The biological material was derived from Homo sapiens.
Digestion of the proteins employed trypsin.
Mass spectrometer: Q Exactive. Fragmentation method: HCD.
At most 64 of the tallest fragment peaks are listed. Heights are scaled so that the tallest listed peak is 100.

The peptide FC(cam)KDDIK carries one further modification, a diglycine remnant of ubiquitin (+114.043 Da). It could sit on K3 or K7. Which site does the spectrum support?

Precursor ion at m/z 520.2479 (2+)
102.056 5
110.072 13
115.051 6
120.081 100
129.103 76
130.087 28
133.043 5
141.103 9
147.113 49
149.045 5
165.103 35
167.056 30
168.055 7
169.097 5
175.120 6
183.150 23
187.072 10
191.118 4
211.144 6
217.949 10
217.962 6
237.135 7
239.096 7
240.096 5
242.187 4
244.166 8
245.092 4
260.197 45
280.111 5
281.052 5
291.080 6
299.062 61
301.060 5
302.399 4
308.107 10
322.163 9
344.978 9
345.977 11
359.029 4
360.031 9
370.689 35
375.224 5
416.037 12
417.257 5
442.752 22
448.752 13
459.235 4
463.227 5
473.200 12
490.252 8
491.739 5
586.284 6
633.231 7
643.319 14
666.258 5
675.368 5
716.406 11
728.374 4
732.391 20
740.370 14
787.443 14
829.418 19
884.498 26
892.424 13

Site assignment: K3 (FC(cam)K(gg)DDIK). The ion evidence from y1 at 147.113, y2 at 260.197 and y4 at 490.252 matches a modified K3 and not a modification on K7.

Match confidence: firm, 99%
Annotated peaks: {"120.081": "Imm-F", "129.103": "y1-H2O", "130.087": "y1-NH3", "133.043": "Imm-C(cam)", "147.113": "y1", "242.187": "y2-H2O", "260.197": "y2", "280.111": "a2", "308.107": "b2", "375.224": "y3", "473.200": "internal-K(gg)DD", "490.252": "y4", "586.284": "internal-K(gg)DDI", "633.231": "internal-C(cam)K(gg)DD", "732.391": "y5", "892.424": "y6"}